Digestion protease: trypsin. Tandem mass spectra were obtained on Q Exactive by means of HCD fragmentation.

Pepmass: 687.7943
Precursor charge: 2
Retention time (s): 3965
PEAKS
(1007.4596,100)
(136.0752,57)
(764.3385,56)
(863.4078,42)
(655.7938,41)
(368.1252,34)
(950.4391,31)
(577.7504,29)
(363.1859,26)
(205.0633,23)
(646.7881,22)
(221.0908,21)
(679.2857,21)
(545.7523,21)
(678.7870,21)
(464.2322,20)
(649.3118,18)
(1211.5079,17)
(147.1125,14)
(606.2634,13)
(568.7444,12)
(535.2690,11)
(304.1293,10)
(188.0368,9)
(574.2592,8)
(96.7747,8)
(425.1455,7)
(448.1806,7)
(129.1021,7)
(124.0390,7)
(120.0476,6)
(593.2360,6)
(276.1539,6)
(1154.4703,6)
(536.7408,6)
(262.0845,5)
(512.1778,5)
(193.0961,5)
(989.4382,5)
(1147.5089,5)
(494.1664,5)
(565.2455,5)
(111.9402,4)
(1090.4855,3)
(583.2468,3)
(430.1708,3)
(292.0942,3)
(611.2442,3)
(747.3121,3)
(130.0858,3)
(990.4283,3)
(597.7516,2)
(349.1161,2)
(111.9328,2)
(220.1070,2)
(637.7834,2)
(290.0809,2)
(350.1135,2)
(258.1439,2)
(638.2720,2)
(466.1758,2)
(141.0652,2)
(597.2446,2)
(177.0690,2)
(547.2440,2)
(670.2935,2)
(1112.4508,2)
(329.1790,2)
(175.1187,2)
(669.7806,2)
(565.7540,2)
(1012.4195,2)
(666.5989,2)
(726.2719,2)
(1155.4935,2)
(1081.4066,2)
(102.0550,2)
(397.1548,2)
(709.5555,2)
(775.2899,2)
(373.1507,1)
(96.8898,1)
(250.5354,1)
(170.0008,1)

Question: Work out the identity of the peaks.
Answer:
  147.1125 y1 +K
  276.1539 y2 +E
  363.1859 y3 +S
  464.2322 y4 +T
  535.2690 y5 +A
  649.3118 y6 +N
  764.3385 y7 +D
  863.4078 y8 +V
  950.4391 y9 +S
  1007.4596 y10 +G
  577.7504 y11(2+) +M[Oxidation]
  1211.5079 y12 +G
  606.2634 y12(2+)
  221.0908 b2 +YG
  368.1252 b3 +M[Oxidation]
  425.1455 b4 +G
  512.1778 b5 +S
  611.2442 b6 +V
  726.2719 b7 +D
  129.1021 y1-H2O
  130.0858 y1-NH3
  258.1439 y2-H2O
  747.3121 y7-NH3
  990.4283 y10-NH3
  545.7523 y11-CH4SO(2+)
  568.7444 y11-H2O(2+)
  1147.5089 y12-CH4SO
  574.2592 y12-CH4SO(2+)
  597.7516 y12-NH3(2+)
  304.1293 b3-CH4SO
  350.1135 b3-H2O
  448.1806 b5-CH4SO
  494.1664 b5-H2O
  547.2440 b6-CH4SO
  593.2360 b6-H2O
  193.0961 a2
  397.1548 a4
  655.7938 p-CH4SO(2+)
  678.7870 p-H2O(2+)
  679.2857 p-NH3(2+)
  177.0690 internal GM[Oxidation]-CO
  205.0633 internal GM[Oxidation]
  262.0845 internal GM[Oxidation]G
  292.0942 internal M[Oxidation]GS
  349.1161 internal GM[Oxidation]GS
  102.0550 imm(E)
  136.0752 imm(Y)

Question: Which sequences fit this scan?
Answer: YGM[Oxidation]GSVDNATSEK
Chance of being right: 99%

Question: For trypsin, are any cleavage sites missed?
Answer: None were missed.

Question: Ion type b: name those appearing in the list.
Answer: b2, b3, b4, b5, b6 and b7.